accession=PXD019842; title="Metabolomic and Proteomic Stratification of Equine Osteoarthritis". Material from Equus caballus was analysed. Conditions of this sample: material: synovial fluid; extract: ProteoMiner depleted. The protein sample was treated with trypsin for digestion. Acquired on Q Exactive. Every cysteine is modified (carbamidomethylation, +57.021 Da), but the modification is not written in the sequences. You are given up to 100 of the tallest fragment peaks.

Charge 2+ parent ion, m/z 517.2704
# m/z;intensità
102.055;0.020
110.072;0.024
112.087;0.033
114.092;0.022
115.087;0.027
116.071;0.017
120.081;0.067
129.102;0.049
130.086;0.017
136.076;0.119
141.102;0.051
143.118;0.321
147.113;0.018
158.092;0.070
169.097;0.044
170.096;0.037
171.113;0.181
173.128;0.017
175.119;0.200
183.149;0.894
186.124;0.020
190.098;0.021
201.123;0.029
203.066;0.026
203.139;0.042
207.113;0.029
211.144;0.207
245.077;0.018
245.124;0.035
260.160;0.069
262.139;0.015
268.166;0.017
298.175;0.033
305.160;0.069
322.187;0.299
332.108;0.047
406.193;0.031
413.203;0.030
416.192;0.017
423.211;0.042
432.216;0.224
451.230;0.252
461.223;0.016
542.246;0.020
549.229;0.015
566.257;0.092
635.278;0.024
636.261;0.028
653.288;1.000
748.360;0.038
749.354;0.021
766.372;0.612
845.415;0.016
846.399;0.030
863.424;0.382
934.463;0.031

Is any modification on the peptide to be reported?
No, none to report.

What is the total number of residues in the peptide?
Its length is 9 residues.

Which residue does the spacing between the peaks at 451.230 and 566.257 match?
The residue matching the gap of 115.027 is aspartate (D), residue mass 115.027.

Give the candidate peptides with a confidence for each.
{"VAPLSDEFR": "99%"}

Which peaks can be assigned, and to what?
  653.29 y5
  183.15 PL-CO internal
  766.37 y6
  863.42 y7
  143.12 a2
  322.19 y2
  451.23 y3
  432.22 y7++
  211.14 PL internal
  175.12 y1
  171.11 b2
  566.26 y4
  158.09 y1-NH3
  305.16 y2-NH3
  120.08 imm F
  141.10 AP-CO internal
  332.11 SDE internal
  169.10 AP internal
  423.21 y7-H2O++
  748.36 y6-H2O
  298.18 PLS internal
  112.09 imm R-NH3
  934.46 y8
  846.40 y7-NH3
  413.20 PLSD internal
  201.12 LS internal
  636.26 y5-NH3
  203.07 SD internal
  635.28 y5-H2O
  542.25 PLSDE internal
  102.06 imm E
  245.08 DE internal
  268.17 b3
  173.13 LS-CO internal
  845.42 y7-H2O
  549.23 y4-NH3

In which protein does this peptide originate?
Apolipoprotein A-I (APOA1, A0A3Q2KK07), residues 120 to 128.

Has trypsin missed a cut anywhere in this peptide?
No, none.

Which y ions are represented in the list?
y1, y2, y3, y4, y5, y6, y7 and y8.